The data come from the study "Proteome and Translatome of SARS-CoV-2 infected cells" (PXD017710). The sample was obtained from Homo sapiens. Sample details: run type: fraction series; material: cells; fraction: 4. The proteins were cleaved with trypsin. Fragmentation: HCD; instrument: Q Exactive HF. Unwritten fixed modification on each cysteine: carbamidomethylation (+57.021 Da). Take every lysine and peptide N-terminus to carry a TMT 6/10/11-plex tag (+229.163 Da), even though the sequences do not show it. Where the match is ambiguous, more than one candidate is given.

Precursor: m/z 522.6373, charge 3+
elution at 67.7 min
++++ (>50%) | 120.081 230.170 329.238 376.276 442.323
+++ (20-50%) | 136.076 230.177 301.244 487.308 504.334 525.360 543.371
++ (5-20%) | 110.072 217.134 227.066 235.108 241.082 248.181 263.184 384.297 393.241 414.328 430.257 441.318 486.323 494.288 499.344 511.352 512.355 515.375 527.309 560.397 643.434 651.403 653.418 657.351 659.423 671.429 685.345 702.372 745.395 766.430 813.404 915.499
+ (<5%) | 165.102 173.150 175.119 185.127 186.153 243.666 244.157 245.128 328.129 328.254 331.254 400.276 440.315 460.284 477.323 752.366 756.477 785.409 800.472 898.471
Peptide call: VLTQEDFQK
ID confidence: 0.99
Lower-ranked matches: -
Theoretical neutral mass: 1564.8867 Da; Error: +2.2 ppm; Matched intensity: 64%; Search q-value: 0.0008; Organism: Homo sapiens; Precursor neutral mass: 1564.890 Da
Fragment matches:
120.081  imm(F)
376.276  y(1)
230.170  intact tag
329.238  b(1)
442.323  b(2)
504.334  y(2)
487.308  y(2)-NH3
543.371  b(3)
525.360  b(3)-H2O
301.244  a(1)
915.499  b(6)
671.429  b(4)
651.403  y(3)
515.375  a(3)
643.434  a(4)
653.418  b(4)-H2O
766.430  y(4)
486.323  y(2)-H2O
414.328  a(2)
800.472  b(5)
244.157  y(2)-NH3²⁺
898.471  b(6)-NH3